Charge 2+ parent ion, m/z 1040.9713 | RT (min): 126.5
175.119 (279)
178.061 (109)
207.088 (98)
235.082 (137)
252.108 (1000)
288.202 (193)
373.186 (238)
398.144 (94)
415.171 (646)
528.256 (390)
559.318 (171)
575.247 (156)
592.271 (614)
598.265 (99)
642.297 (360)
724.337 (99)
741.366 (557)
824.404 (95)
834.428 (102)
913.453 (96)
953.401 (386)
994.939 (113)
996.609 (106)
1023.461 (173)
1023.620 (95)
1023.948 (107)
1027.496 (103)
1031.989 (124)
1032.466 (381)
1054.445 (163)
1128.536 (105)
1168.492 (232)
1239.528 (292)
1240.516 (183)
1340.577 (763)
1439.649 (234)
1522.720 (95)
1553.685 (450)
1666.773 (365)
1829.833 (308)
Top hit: [Carbamidomethyl]-GHYLNVTANTPEEMYER
Certainty: more likely than not
Alternatives: GH[Carbamidomethyl]YLNVTANTPEEMYER [less likely]
These differ only in where the modification sits.
Observed mass: 2079.928 Da
Peaks accounted for (first sequence): 175.12 y1 | 252.11 b2 | 415.17 b3 | 528.26 b4 | 598.27 y4 | 642.30 b5 | 724.34 b6-NH3 | 741.37 b6 | 824.40 b7-H2O | 913.45 b8 | 953.40 y7 | 1027.50 b9 | 1032.47 precursor-NH3^2 | 1054.45 y8 | 1128.54 b10 | 1168.49 y9 | 1239.53 y10 | 1340.58 y11 | 1439.65 y12 | 1553.69 y13 | 1666.77 y14 | 1829.83 y15

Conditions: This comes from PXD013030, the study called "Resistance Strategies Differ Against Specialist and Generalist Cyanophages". The sample: organism: Synechococcus; treatment: cyanophage infection. Proteolysis was carried out with trypsin. Acquired on Q Exactive with HCD.